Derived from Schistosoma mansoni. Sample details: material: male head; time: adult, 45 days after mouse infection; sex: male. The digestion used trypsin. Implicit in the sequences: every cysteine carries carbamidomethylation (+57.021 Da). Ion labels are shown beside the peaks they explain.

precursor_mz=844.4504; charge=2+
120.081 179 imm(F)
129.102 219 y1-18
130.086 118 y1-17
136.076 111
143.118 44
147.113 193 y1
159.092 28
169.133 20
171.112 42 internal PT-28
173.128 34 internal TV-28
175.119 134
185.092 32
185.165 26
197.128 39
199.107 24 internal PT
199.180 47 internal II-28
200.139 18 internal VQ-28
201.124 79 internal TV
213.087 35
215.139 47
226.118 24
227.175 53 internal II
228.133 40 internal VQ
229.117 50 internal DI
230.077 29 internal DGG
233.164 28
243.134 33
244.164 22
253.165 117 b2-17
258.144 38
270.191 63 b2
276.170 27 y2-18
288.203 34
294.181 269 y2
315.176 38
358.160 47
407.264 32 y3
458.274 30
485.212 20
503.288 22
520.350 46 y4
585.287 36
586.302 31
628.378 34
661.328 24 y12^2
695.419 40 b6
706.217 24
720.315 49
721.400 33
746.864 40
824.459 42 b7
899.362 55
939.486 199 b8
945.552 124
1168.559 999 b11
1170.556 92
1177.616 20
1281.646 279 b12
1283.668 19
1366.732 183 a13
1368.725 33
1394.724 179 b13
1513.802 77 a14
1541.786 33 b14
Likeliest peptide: IRPTVQEDGGDIIFK
Assignment confidence: secure, 99%
Also possible: n/a
Precursor mass error: -4.6 ppm
Share of listed intensity explained: 72%
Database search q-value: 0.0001
From protein: NFU1 iron-sulfur cluster scaffold homolog, mitochondrial (A0A3Q0KTK2)
Protein positions: 146-160
Organism: Schistosoma mansoni